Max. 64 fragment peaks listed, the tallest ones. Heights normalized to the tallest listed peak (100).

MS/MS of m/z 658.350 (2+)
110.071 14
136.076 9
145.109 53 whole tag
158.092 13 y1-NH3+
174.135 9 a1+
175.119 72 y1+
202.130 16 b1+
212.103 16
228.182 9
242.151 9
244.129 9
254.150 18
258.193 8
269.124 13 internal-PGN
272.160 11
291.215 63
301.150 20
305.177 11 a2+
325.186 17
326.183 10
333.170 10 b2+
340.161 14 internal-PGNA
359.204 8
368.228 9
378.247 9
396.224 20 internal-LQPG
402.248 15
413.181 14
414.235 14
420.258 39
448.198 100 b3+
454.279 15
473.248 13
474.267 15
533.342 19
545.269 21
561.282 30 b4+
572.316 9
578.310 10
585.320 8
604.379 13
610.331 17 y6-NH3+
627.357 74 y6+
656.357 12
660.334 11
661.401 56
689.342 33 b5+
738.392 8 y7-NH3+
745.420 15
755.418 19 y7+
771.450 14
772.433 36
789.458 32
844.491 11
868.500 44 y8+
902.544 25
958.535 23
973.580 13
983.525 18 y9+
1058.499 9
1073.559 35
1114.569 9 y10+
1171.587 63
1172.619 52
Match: [iTRAQ4plex]-GMDLQPGNALR, 0.99
Modifications: an iTRAQ 4-plex tag on the N-terminus; Chemical formula: C52[13C]3H94N17[15N]O17S; Monoisotopic mass: 1314.6836 Da; Explained intensity: 41%; Bonds covered: 6 of 10; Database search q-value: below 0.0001; Source protein: Leucine-rich repeat-containing protein 47 (Lrrc47, Q505F5); Observed mass: 1314.685 Da; Order taken from the database: P6-L10

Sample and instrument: Source organism: Mus musculus. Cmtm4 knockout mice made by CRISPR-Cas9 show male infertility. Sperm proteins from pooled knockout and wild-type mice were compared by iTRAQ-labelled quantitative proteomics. Sample conditions: material: sperm; itraq mix: Cmtm4 knockout and wild type. Proteins were subjected to digestion with trypsin. Instrument: Q Exactive.